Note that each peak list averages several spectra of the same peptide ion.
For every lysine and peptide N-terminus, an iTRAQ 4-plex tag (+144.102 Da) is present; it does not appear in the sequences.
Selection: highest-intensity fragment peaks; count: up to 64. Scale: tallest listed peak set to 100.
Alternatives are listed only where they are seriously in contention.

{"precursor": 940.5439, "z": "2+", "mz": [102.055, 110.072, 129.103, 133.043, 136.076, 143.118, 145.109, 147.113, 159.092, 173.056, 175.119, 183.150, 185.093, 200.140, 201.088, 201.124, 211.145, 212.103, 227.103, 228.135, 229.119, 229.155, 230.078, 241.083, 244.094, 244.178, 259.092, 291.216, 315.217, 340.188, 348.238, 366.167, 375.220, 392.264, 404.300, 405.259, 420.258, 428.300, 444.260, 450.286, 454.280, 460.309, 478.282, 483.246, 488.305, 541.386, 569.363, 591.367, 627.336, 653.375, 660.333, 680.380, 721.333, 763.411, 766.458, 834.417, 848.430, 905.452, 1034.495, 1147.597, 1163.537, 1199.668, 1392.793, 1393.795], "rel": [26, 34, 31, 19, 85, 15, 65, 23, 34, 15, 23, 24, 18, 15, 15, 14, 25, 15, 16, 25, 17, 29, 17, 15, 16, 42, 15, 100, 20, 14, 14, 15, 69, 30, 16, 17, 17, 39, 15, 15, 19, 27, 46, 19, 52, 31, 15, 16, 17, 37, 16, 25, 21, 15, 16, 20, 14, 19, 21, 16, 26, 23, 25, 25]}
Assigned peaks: 291.216 = y1; 375.220 = b2; 145.109 = whole tag; 488.305 = b3; 244.178 = b1; 653.375 = y4; 392.264 = y2; 460.309 = a3; 1393.795 = y11 13C; 1392.793 = y11; 627.336 = int PTDSLL; 766.458 = y5
Plausible peptides:
- VMLPTDSLLINFTK, probability 0.99
Modifications: only the fixed ones
Chemical formula: C81[13C]6H146N18[15N]2O23S
Monoisotopic mass: 1879.0732 Da
Matched intensity: 31%
Order taken from the database: P4-L9, N11-F12

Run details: The sample derives from Plasmodium falciparum. Fragmentation: HCD.